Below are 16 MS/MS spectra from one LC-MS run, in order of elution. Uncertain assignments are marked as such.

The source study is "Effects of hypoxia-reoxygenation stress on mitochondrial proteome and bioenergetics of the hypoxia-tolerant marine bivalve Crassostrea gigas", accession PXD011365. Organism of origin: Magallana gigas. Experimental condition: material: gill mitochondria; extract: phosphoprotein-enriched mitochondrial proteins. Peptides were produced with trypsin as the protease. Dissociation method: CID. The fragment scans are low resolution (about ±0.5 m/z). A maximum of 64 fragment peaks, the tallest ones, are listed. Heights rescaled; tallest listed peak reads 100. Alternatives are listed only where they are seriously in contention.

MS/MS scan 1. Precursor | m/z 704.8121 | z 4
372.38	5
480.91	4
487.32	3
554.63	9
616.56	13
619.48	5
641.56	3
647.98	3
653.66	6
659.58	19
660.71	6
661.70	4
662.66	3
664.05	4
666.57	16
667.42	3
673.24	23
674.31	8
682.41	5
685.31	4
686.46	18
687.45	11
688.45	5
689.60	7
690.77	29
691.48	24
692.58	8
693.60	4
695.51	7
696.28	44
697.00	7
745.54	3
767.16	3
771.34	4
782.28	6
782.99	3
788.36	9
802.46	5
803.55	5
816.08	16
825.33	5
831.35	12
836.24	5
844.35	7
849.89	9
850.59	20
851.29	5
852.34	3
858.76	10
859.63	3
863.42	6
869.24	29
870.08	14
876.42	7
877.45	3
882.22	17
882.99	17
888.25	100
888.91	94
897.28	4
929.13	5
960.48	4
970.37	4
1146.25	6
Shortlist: {"GPGGGEQEED[Methyl]GEKKEEGEGTEGEDKPK": "less likely", "GPGGGEQEE[Methyl]DGEKKEEGEGTEGEDKPK": "less likely", "GPGGGEQE[Methyl]EDGEKKEEGEGTEGEDKPK": "less likely", "GPGGGE[Methyl]QEEDGEKKEEGEGTEGEDKPK": "less likely"}
Same sequence; the site is what is uncertain.
Ions assigned (best match): 372.38 = y3; 487.32 = y4; 554.63 = y15(3+); 616.56 = y17(3+) or y5; 659.58 = y18(3+); 673.24 = y6; 674.31 = y6 M+1; 788.36 = y21(3+); 802.46 = y7; 831.35 = y15(2+) or y22(3+); 858.76 = b25(3+); 869.24 = y24(3+); 888.25 = y25(3+); 929.13 = b18(2+); 960.48 = y9; 970.37 = b10

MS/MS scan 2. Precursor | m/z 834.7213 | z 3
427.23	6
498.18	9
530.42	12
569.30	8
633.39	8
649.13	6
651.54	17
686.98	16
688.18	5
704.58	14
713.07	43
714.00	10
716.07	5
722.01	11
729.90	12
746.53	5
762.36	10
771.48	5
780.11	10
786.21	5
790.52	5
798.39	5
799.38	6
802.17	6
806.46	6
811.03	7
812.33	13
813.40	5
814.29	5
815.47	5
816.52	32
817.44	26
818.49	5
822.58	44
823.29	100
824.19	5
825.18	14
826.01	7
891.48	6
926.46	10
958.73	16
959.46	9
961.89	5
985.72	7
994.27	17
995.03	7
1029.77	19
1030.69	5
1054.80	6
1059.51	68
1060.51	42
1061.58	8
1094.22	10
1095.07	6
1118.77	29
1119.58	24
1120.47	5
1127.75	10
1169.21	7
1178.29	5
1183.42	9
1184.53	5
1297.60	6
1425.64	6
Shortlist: {"QGEEAATE[Methyl]NKENKPAEEAANETK": "more likely than not", "QGEEAATENKE[Methyl]NKPAEEAANETK": "less likely"}
Same sequence; the site is what is uncertain.
Ions assigned (best match): 427.23 = b4-17; 498.18 = b5-17; 530.42 = y10(2+); 569.30 = b6-17; 633.39 = y6; 651.54 = y12(2+); 716.07 = y13(2+); 762.36 = y7; 780.11 = y14(2+); 806.46 = b15(2+); 812.33 = b8-18; 891.48 = y8; 926.46 = b9-18 or b17-18(2+); 958.73 = y17(2+); 994.27 = y18(2+); 1029.77 = y19(2+); 1059.51 = y10; 1060.51 = y10 M+1; 1127.75 = b21(2+); 1183.42 = b11-18; 1297.60 = b12-18; 1425.64 = b13-18

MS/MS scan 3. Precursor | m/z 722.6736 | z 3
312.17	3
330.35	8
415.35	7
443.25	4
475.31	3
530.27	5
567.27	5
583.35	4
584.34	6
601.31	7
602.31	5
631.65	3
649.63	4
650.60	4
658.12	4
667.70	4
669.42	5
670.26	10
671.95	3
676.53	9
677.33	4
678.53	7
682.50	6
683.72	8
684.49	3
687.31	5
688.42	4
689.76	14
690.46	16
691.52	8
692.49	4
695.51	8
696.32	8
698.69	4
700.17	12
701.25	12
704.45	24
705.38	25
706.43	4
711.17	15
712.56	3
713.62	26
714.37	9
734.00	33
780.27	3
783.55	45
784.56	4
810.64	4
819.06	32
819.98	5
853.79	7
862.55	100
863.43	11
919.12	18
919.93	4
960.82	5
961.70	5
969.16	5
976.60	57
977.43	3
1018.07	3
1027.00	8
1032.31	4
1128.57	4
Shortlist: {"LTDISAVNGETDSKTGN[Deamidated]SNNK": "less likely", "LTDISAVNGETDSKTGNSNN[Deamidated]K": "less likely", "LTDISAVNGETDSKTGNSN[Deamidated]NK": "less likely"}
Same sequence; the site is what is uncertain.
Ions assigned (best match): 312.17 = b3-18; 330.35 = b3; 443.25 = b4; 530.27 = b5; 583.35 = b6-18; 601.31 = b6; 700.17 = b7; 734.00 = y14(2+); 783.55 = y15(2+); 819.06 = y16(2+); 862.55 = y17(2+); 919.12 = y18(2+); 976.60 = y19(2+); 1027.00 = y20(2+)

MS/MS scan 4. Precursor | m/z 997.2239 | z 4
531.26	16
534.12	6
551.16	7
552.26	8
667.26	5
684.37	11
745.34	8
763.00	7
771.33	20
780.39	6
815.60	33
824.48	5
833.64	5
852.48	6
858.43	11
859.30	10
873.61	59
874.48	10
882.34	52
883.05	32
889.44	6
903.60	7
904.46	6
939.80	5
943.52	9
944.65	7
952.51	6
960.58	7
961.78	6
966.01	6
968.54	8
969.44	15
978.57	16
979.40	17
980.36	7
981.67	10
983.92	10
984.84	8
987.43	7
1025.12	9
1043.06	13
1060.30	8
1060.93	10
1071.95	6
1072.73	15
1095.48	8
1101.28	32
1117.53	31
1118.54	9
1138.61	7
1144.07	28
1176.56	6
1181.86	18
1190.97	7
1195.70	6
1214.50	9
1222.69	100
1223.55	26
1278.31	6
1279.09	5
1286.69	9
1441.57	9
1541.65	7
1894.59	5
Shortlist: {"LNSQLQSSQGNQQQPINANQQQAGGNVDTM[Oxidation]NAAEKEK isolated at M+1": "more likely than not"}
Ions assigned: 667.26 = b6-17; 684.37 = b6; 745.34 = y21(3+); 771.33 = b7 or y7-18; 815.60 = y23(3+); 858.43 = b8; 943.52 = y26(3+); 969.44 = b9-17 or b18(2+); 981.67 = y27(3+); 1025.12 = y19(2+); 1060.93 = y20(2+); 1101.28 = y31(3+); 1117.53 = y21(2+); 1144.07 = y32(3+); 1181.86 = y33(3+); 1222.69 = y23(2+); 1286.69 = y24(2+); 1541.65 = b14

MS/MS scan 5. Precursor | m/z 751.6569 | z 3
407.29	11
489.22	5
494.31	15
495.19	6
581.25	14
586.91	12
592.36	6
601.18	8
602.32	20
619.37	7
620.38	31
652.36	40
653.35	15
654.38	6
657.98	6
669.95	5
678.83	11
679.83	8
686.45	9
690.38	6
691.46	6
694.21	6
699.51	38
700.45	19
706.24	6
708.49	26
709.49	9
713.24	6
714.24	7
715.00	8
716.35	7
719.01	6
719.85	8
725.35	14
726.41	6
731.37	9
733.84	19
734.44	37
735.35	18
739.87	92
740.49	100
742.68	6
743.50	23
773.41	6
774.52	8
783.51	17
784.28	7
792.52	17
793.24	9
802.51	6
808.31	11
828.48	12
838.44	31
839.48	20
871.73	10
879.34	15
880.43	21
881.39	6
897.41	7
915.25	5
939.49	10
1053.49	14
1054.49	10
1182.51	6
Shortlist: {"EC[Carbamidomethyl]DNHGIAC[Propionamide]ENTSVASSPYK": "more likely than not"}
Ions assigned: 407.29 = y3; 494.31 = y4; 495.19 = y4 M+1; 581.25 = y5; 601.18 = b10(2+); 652.36 = y6; 653.35 = y6 M+1; 657.98 = b11(2+); 669.95 = y12-18(2+); 678.83 = y12(2+); 699.51 = b12-18(2+); 708.49 = b12(2+); 713.24 = b6; 714.24 = y13(2+); 792.52 = b14-18(2+); 808.31 = b7-18; 838.44 = y8; 839.48 = y8 M+1; 879.34 = b8-18; 880.43 = b16(2+) or b8-17; 897.41 = b8; 939.49 = y9; 1053.49 = y10; 1054.49 = y10 M+1

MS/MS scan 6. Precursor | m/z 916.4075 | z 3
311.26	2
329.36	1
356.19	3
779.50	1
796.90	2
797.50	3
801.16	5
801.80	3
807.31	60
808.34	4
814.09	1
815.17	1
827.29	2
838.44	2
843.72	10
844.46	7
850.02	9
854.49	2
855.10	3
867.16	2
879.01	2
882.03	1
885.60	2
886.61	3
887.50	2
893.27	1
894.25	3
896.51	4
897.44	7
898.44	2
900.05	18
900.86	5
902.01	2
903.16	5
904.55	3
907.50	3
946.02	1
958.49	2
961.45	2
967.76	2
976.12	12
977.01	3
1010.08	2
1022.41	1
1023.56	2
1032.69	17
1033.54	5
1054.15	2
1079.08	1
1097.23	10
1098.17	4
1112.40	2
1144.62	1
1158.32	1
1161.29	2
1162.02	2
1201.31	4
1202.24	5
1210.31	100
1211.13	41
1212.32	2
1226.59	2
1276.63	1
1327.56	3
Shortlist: {"EAQPEELNEN[Deamidated]GTEETNNTEDKNKI": "highly likely"}
Ions assigned: 356.19 = y3-18; 796.90 = y14(2+); 797.50 = b7; 807.31 = y21(3+); 843.72 = y22-18(3+); 850.02 = y22(3+); 854.49 = y15(2+); 976.12 = y17(2+); 1032.69 = y18(2+); 1097.23 = y19(2+); 1210.31 = y21(2+)

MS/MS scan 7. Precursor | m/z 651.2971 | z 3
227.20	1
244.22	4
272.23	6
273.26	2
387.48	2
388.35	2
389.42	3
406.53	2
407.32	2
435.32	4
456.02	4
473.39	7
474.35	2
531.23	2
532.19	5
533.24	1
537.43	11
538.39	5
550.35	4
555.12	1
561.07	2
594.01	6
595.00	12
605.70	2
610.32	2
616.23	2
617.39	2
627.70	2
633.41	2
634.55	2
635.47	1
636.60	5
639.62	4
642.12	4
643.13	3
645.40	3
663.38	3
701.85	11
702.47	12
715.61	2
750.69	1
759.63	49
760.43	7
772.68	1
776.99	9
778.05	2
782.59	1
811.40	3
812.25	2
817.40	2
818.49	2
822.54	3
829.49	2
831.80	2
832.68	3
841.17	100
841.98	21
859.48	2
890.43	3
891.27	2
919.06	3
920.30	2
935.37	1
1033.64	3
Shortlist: {"N[Deamidated]GVYDITDYVSNHPGGSR": "almost certain"}
Ions assigned: 272.23 = b3; 435.32 = b4; 456.02 = y9(2+); 473.39 = y5; 474.35 = y5 M+1; 537.43 = y10(2+); 550.35 = b5; 595.00 = y11(2+); 610.32 = y6; 663.38 = b6; 701.85 = y13(2+); 759.63 = y14(2+); 811.40 = y8; 812.25 = y8 M+1; 817.40 = b15(2+); 841.17 = y15(2+); 890.43 = y16(2+); 919.06 = y17(2+)

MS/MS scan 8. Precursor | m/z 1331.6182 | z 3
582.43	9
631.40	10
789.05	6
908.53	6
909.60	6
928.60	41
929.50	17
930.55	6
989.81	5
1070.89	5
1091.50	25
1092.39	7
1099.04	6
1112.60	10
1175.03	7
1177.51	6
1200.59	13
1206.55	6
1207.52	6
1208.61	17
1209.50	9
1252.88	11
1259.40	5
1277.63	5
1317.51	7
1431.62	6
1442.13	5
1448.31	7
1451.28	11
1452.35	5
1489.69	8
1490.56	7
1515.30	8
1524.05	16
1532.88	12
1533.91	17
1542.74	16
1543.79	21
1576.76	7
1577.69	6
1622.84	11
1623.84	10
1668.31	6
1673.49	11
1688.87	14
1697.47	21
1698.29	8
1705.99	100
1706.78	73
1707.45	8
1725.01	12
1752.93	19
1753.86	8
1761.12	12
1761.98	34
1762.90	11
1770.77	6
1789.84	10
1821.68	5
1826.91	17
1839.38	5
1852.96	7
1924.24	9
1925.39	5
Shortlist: {"LGGIIQPNDGNC[Carbamidomethyl]HLSPDGMYTESSNQDYPSISQVAVK isolated at M+1": "about even", "LGGIIQPN[Deamidated]DGNC[Carbamidomethyl]HLSPDGMYTESSNQDYPSISQVAVK": "less likely", "LGGIIQPNDGN[Deamidated]C[Carbamidomethyl]HLSPDGMYTESSNQDYPSISQVAVK": "less likely"}
Ions assigned (best match): 582.43 = b6; 631.40 = y6; 789.05 = b15(2+); 908.53 = b9; 928.60 = y9; 929.50 = y9 M+1; 1091.50 = y10; 1092.39 = y10 M+1; 1206.55 = y11; 1208.61 = y22(2+); 1431.62 = y13-17; 1442.13 = b27-18(2+); 1448.31 = y26-18(2+); 1451.28 = b27(2+); 1489.69 = b14; 1490.56 = b14 M+1; 1524.05 = b28-18(2+) or b28-17(2+); 1532.88 = b28(2+); 1533.91 = y28-18(2+); 1542.74 = y28(2+); 1576.76 = b15; 1577.69 = b15 M+1; 1622.84 = y15; 1623.84 = y15 M+1; 1705.99 = y31(2+); 1725.01 = b32(2+); 1770.77 = b17-18; 1852.96 = y17

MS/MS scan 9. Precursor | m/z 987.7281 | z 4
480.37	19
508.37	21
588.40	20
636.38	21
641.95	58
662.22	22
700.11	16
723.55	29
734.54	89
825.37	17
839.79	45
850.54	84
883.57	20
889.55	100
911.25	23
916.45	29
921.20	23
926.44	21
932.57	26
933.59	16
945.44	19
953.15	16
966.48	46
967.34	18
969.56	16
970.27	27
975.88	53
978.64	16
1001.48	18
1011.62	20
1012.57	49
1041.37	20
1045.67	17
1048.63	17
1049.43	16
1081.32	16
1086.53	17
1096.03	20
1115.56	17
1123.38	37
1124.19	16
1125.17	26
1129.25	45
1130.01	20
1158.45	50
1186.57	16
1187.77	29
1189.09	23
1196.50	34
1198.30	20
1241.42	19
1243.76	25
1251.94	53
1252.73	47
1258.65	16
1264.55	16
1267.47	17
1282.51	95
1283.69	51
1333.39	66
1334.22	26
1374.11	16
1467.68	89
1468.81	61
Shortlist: {"AHDLVAAQQLKPVTNLPDDAFEQYPMQTYGEDSVR isolated at M+1": "highly likely"}
Ions assigned: 588.40 = b11(2+) or y5-17; 641.95 = y11(2+); 662.22 = y6; 723.55 = y12(2+); 825.37 = y7; 850.54 = b16(2+); 916.45 = b9-18; 926.44 = y8; 1096.03 = b29(3+); 1123.38 = b21(2+); 1187.77 = b22(2+); 1196.50 = b32(3+); 1251.94 = b23(2+); 1264.55 = y11-18; 1282.51 = y11; 1283.69 = y11 M+1; 1333.39 = b24(2+)

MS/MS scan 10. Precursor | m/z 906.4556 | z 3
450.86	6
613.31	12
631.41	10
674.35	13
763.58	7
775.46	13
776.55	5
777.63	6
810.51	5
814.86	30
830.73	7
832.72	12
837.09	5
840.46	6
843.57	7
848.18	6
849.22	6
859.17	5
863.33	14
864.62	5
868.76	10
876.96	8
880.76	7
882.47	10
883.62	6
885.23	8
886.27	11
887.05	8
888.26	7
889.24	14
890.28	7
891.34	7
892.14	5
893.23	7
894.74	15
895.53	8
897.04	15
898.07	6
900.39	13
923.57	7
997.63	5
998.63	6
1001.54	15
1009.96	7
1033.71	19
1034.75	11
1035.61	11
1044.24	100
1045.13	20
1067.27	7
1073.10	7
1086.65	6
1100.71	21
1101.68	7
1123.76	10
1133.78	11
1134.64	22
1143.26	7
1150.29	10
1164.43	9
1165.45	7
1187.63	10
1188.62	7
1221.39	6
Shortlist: {"ATDMVIPGN[Deamidated]GKLELIYTPEGGQEQR": "more likely than not"}
Ions assigned: 613.31 = b6-18; 631.41 = b6; 674.35 = y6; 777.63 = b15(2+); 859.17 = b16(2+); 882.47 = b9-18 or y8-18; 900.39 = y8 or b9; 1001.54 = y9; 1044.24 = y19(2+); 1100.71 = y20(2+); 1134.64 = b22-18(2+); 1150.29 = y21(2+); 1164.43 = y10; 1165.45 = y10 M+1

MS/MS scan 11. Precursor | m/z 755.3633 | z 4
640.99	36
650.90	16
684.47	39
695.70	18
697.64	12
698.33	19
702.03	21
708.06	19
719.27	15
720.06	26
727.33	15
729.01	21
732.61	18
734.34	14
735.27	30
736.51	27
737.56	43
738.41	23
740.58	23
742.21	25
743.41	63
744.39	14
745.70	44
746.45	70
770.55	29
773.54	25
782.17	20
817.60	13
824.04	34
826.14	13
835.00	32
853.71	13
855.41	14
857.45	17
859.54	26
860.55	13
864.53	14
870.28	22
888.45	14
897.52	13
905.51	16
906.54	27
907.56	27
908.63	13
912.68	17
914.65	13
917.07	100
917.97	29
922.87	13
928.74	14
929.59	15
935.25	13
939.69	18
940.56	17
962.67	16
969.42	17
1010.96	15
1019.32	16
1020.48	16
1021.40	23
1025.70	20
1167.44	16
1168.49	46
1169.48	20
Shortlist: {"YASDFVVDPWGLETASPNDVHLQSN[Deamidated]KK": "about even", "YASDFVVDPWGLETASPNDVHLQ[Deamidated]SNKK": "less likely", "YASDFVVDPWGLETASPN[Deamidated]DVHLQSNKK": "less likely"}
Same sequence; the site is what is uncertain.
Ions assigned (best match): 640.99 = y11(2+); 684.47 = y12(2+); 720.06 = y13(2+); 746.45 = y20(3+); 770.55 = y14(2+); 835.00 = y15(2+); 855.41 = y7; 897.52 = b8; 1168.49 = y21(2+)

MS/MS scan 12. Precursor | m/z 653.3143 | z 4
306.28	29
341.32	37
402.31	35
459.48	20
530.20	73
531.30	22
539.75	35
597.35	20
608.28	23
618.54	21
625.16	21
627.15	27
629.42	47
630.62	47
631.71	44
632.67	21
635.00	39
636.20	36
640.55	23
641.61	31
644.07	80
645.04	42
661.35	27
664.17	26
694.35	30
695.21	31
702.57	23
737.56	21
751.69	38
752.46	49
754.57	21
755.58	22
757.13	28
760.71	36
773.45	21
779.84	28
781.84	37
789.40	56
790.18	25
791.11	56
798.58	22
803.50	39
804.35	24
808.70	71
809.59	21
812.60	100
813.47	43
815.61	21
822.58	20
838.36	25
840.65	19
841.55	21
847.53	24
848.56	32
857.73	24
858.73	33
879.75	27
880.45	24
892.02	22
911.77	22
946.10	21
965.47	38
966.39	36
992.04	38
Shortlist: unidentified

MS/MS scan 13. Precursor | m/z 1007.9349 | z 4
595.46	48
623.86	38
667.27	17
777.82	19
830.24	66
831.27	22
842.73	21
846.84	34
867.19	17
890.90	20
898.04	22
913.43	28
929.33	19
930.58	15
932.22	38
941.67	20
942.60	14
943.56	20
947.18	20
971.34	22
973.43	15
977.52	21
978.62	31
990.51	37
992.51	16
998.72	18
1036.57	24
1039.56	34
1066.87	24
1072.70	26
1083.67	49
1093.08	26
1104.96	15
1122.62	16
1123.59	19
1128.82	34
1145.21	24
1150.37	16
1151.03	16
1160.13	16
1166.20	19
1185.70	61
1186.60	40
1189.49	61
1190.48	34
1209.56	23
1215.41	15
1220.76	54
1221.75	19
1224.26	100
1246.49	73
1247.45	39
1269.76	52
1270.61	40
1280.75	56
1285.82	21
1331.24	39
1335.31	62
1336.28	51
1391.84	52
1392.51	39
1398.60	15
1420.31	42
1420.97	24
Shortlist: {"EYMETQMGPDYYYGR[Deamidated]PYPQPAMIGPYVYDM[Oxidation]ETR": "highly likely"}
Ions assigned: 595.46 = y9(2+); 623.86 = y10(2+); 667.27 = y5; 830.24 = y6; 831.27 = y6 M+1; 913.43 = b7; 929.33 = y7; 943.56 = b15(2+); 1039.56 = y26(3+); 1072.70 = y18(2+); 1151.03 = y19(2+); 1189.49 = y9; 1190.48 = y9 M+1; 1246.49 = y10; 1247.45 = y10 M+1; 1392.51 = b23(2+); 1420.97 = b24(2+)

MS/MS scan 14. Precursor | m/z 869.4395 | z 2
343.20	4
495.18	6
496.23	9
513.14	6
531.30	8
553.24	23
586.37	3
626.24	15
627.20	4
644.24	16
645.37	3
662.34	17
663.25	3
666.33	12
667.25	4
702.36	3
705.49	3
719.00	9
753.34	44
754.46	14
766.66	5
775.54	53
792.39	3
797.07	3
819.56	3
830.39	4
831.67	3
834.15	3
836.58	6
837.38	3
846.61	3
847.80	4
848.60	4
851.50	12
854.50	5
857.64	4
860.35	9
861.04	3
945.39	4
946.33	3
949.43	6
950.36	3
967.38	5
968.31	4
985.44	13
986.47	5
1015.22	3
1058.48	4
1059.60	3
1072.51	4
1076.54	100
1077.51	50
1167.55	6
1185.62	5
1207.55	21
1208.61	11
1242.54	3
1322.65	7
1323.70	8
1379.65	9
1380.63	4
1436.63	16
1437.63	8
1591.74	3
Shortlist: no peptide assigned

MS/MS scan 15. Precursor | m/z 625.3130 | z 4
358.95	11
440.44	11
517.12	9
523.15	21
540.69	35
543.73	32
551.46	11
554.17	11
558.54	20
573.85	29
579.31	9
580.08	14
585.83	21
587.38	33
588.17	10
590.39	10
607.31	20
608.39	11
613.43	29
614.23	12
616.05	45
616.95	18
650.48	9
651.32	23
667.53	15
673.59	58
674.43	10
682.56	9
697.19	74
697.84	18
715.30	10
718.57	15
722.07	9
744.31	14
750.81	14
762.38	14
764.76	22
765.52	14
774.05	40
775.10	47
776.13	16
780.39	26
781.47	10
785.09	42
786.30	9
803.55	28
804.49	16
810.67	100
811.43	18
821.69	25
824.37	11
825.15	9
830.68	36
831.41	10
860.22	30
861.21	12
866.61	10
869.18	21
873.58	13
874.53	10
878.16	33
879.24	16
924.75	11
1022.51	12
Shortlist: {"IRDDLMPLC[Propionamide]HVALAVETC[Carbamidomethyl]GWK": "more likely than not"}
Ions assigned: 540.69 = b14(3+); 613.43 = b5; 651.32 = y5; 718.57 = b12(2+); 744.31 = b6; 762.38 = y6-18; 775.10 = b13(2+); 780.39 = y6; 781.47 = y6 M+1; 785.09 = b20(3+); 810.67 = b14(2+); 860.22 = b15(2+); 878.16 = y15(2+); 924.75 = b16(2+)

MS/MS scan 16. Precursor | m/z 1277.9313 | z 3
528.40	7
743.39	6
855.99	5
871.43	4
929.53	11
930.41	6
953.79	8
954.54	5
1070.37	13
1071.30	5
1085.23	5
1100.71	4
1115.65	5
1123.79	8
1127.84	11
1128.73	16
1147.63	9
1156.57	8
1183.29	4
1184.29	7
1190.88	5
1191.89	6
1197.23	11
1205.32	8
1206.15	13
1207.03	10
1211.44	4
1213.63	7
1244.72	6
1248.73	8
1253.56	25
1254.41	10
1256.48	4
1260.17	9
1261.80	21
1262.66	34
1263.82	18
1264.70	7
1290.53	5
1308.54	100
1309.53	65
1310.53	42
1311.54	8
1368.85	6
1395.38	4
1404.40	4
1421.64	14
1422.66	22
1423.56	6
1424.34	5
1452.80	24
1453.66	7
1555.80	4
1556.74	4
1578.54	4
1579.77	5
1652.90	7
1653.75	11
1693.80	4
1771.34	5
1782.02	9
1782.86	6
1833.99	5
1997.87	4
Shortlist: {"PSIDDSKPISWAEQVEQVEDGVLPPSSEQYDEEK isolated at M+1": "about even", "PSIDDSKPISWAEQVEQ[Deamidated]VEDGVLPPSSEQYDEEK": "less likely", "PSIDDSKPISWAEQ[Deamidated]VEQVEDGVLPPSSEQYDEEK": "less likely"}
Ions assigned (best match): 528.40 = b5; 743.39 = b7; 1070.37 = b19(2+); 1127.84 = b20(2+); 1205.32 = b22(2+); 1211.44 = y10; 1253.56 = b23-17(2+) or b23-18(2+); 1290.53 = y11-18; 1308.54 = y11; 1309.53 = y11 M+1; 1421.64 = y12; 1653.75 = b15; 1833.99 = b33-18(2+)